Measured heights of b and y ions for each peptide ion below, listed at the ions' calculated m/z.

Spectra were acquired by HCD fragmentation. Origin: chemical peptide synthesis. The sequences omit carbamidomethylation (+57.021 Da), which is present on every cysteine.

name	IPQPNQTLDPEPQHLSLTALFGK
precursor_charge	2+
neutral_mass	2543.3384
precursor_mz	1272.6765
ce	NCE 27
mz;height;label
204.134;2;y(2)
211.144;4;b(2)
339.203;11;b(3)
351.203;11;y(3)
464.287;7;y(4)
535.324;10;y(5)
550.298;3;b(5)
636.372;12;y(6)
678.357;6;b(6)
749.456;4;y(7)
779.405;7;b(7)
798.394;3;b(14) 2+
836.488;13;y(8)
854.936;3;b(15) 2+
892.489;9;b(8)
898.452;3;b(16) 2+
949.572;5;y(9)
954.994;2;b(17) 2+
1005.518;3;b(18) 2+
1007.516;100;b(9)
1041.037;9;b(19) 2+
1055.052;2;y(19) 2+
1086.631;5;y(10)
1097.579;16;b(20) 2+
1103.579;38;y(20) 2+
1104.568;13;b(10)
1167.608;8;y(21) 2+
1171.113;13;b(21) 2+
1199.624;4;b(22) 2+
1216.134;20;y(22) 2+
1233.611;9;b(11)
1311.742;18;y(12)
1537.837;72;y(14)
1595.781;2;b(14)
1652.864;9;y(15)
1708.865;3;b(15)
1765.948;2;y(16)
1866.996;2;y(17)
$$$$

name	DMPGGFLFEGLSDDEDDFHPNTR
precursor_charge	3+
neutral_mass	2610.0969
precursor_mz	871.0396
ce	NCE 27
mz;height;label
175.119;3;y(1)
247.075;15;b(2)
312.664;10;y(5) 2+
344.127;2;b(3)
386.198;13;y(6) 2+
443.712;6;y(7) 2+
487.262;84;y(4)
501.225;3;y(8) 2+
565.747;8;y(9) 2+
605.239;8;b(6)
623.260;9;y(10) 2+
624.321;18;y(5)
680.774;7;y(11) 2+
718.323;3;b(7)
724.290;26;y(12) 2+
771.390;15;y(6)
780.832;10;y(13) 2+
809.342;66;y(14) 2+
873.864;43;y(15) 2+
886.417;8;y(7)
947.398;91;y(16) 2+
1001.444;4;y(8)
1003.940;52;y(17) 2+
1077.474;19;y(18) 2+
1105.985;23;y(19) 2+
1130.486;7;y(9)
1134.496;35;y(20) 2+
1183.022;100;y(21) 2+
1447.572;8;y(12)
$$$$

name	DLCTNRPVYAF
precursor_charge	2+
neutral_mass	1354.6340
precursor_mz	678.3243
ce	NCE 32
mz;height;label
166.086;100;y(1)
229.118;30;b(2)
237.123;61;y(2)
380.674;14;b(6) 2+
389.149;18;b(3)
400.187;11;y(3)
429.200;6;b(7) 2+
478.735;12;b(8) 2+
490.197;1;b(4)
560.266;9;b(9) 2+
564.269;1;y(9) 2+
595.785;4;b(10) 2+
596.308;8;y(5)
752.409;7;y(6)
760.341;26;b(6)
857.393;1;b(7)
866.452;19;y(7)
956.462;60;b(8)
967.500;46;y(8)
1119.525;36;b(9)
1127.530;36;y(9)
1190.562;17;b(10)
$$$$

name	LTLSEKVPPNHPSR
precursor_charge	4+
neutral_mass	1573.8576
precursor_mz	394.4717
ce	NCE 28
mz;height;label
175.119;12;y(1)
180.106;4;y(3) 2+
215.139;24;b(2)
248.635;7;y(4) 2+
262.151;3;y(2)
268.809;9;y(7) 3+
301.831;1;y(8) 3+
305.656;2;y(5) 2+
354.183;16;y(6) 2+
359.204;47;y(3)
402.709;100;y(7) 2+
415.255;1;b(4)
416.555;22;y(11) 3+
452.243;7;y(8) 2+
454.249;28;y(12) 3+
487.932;40;y(13) 3+
496.263;14;y(4)
516.291;5;y(9) 2+
544.298;2;b(5)
580.812;5;y(10) 2+
610.306;6;y(5)
624.328;33;y(11) 2+
680.870;1;y(12) 2+
707.358;16;y(6)
804.411;42;y(7)
903.480;5;y(8)
$$$$

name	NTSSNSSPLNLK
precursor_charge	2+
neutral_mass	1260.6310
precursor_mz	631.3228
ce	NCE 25
mz;height;label
147.113;10;y(1)
216.098;100;b(2)
260.197;12;y(2)
303.130;6;b(3)
374.240;11;y(3)
390.162;4;b(4)
436.745;2;y(8) 2+
480.261;1;y(9) 2+
487.324;2;y(4)
504.205;4;b(5)
523.777;6;y(10) 2+
574.301;11;y(11) 2+
584.377;43;y(5)
591.237;5;b(6)
671.409;27;y(6)
678.269;3;b(7)
758.441;27;y(7)
775.322;1;b(8)
872.484;24;y(8)
888.406;1;b(9)
959.516;40;y(9)
1002.449;1;b(10)
1046.548;70;y(10)
1115.533;2;b(11)
1147.595;1;y(11)
$$$$

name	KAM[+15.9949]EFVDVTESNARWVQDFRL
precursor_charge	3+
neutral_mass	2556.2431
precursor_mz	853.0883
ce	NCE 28
mz;height;label
132.102;9;y(1)
200.139;10;b(2)
347.175;4;b(3)
435.271;100;y(3)
476.217;4;b(4)
623.286;6;b(5)
678.357;3;y(5)
696.363;17;y(11) 2+
722.354;9;b(6)
760.884;5;y(12) 2+
777.425;4;y(6)
797.880;3;b(14) 2+
811.408;14;y(13) 2+
837.381;10;b(7)
860.942;27;y(14) 2+
918.455;32;y(15) 2+
963.505;5;y(7)
967.990;20;y(16) 2+
1041.524;25;y(17) 2+
1061.997;47;b(18) 2+
1106.045;18;y(18) 2+
1179.563;12;y(19) 2+
1215.081;26;y(20) 2+
$$$$

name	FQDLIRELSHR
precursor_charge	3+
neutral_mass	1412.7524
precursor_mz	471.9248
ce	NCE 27
mz;height;label
175.119;4;y(1)
256.651;1;y(4) 2+
276.134;10;b(2)
312.178;1;y(2)
387.219;1;b(6) 2+
391.161;2;b(3)
399.210;4;y(3)
399.222;4;y(6) 2+
451.740;1;b(7) 2+
455.764;4;y(7) 2+
504.245;1;b(4)
508.282;1;b(8) 2+
512.307;14;y(8) 2+
551.798;1;b(9) 2+
569.820;100;y(9) 2+
617.329;1;b(5)
633.849;41;y(10) 2+
641.337;1;y(5)
902.473;1;b(7)
1102.589;1;b(9)
$$$$

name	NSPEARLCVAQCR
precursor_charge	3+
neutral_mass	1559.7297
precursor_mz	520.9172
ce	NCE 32
mz;height;label
175.119;4;y(1)
202.082;10;b(2)
232.108;1;y(3) 2+
267.626;1;y(4) 2+
335.150;1;y(2)
463.208;4;y(3)
514.253;1;b(9) 2+
531.768;2;y(8) 2+
534.245;8;y(4)
549.772;1;b(10) 2+
567.287;33;y(9) 2+
631.808;33;y(10) 2+
633.314;3;y(5)
680.335;100;y(11) 2+
723.851;4;y(12) 2+
793.344;2;y(6)
906.428;2;y(7)
$$$$

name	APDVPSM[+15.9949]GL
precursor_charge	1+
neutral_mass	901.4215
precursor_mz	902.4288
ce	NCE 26
mz;height;label
169.097;1;b(2)
284.124;3;b(3)
336.159;4;y(3)
383.193;6;b(4)
423.191;2;y(4)
480.245;3;b(5)
520.244;100;y(5)
567.277;2;b(6)
619.312;6;y(6)
714.313;5;b(7)
734.339;1;y(7)
771.334;2;b(8)
831.392;3;y(8)
$$$$